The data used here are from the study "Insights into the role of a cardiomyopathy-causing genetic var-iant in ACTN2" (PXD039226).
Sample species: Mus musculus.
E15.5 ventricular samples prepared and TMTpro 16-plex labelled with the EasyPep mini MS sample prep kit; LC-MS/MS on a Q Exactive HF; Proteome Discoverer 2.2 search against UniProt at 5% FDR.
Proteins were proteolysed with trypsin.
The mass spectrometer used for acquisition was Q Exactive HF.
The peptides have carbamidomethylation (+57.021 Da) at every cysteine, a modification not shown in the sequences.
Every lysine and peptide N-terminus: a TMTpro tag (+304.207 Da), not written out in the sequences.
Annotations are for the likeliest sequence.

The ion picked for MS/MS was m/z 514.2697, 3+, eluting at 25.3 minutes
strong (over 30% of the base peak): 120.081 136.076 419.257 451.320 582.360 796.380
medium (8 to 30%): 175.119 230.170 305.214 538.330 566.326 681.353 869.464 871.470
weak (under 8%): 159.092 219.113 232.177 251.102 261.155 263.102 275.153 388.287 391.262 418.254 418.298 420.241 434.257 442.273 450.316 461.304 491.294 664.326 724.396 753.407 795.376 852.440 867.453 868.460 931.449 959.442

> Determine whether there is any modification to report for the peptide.
No modifications to list.

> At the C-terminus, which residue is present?
K (lysine).

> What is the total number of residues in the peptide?
7 residues in total.

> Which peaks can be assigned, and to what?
{"136.076": "Y immonium", "451.320": "y_1", "796.380": "b_4", "419.257": "b_1", "120.081": "F immonium", "582.360": "y_2", "305.214": "tag ion", "681.353": "b_3", "566.326": "b_2", "538.330": "a_2", "959.442": "b_5", "391.262": "a_1", "931.449": "a_5", "664.326": "b_3-NH3", "263.102": "internal-FD"}

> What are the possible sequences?
NFDDYMK
Conf.: very high

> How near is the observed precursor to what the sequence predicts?
The computed m/z is 514.2702; the error is therefore -1.0 ppm.